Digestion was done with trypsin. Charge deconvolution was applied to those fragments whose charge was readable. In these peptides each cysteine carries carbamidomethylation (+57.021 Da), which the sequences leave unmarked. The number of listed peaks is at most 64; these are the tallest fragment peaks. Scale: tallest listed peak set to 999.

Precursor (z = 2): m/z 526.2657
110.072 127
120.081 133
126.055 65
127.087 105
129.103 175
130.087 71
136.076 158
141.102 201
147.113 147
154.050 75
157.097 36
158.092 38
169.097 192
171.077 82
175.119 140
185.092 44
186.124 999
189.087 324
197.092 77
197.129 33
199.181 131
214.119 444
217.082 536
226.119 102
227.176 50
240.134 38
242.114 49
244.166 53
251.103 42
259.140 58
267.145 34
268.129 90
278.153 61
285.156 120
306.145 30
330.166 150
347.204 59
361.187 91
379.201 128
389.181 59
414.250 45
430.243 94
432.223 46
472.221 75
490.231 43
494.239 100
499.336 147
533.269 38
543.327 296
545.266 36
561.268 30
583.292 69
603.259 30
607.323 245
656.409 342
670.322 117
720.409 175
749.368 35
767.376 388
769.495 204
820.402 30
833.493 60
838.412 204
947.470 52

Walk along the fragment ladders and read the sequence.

From precursor m/z 526.2657 and charge 2+, the neutral mass comes to 1050.517 Da.

The y ladder begins at 19.018 (water plus a proton) and is read from the C-terminus:
y1 147.113: +128.095 = K
y2 278.153: +131.040 = M
y3 379.201: +101.048 = T
y5 583.292: +204.091 = a gap that could be F + G
y6 670.322: +87.030 = S
y7 767.376: +97.054 = P
y8 838.412: +71.036 = A
From the final y ion to the whole peptide (MH+): 213.11 = a gap that could be G + R, or N + V

Reading from the N-terminal end, the b series starts at a proton (1.007):
b2 214.119: +213.112 = a gap that could be G + R, or N + V
b3 285.156: +71.037 = A

From these steps alone: [213.112]APS[204.091]TMK.

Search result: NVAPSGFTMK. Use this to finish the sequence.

NV accounts for the 213.112 gap (calc. 213.111).
GF accounts for the 204.091 gap (calc. 204.090).
Whole peptide: calculated 1050.517 Da, measured 1050.517.

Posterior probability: 0.99
Annotated peaks: 186.124: a2, 214.119: b2, 767.376: y7, 838.412: y8, 129.103: y1-18, 147.113: y1, 120.081: imm(F), 379.201: y3, 285.156: b3, 670.322: y6, 361.187: y3-18, 268.129: b3-17, 197.092: b2-17, 130.087: y1-17, 583.292: y5, 278.153: y2, 389.181: int. PSGF, 242.114: int. PSG, 490.231: int. PSGFT, 749.368: y7-18, 267.145: b3-18, 306.145: int. GFT, 820.402: y8-18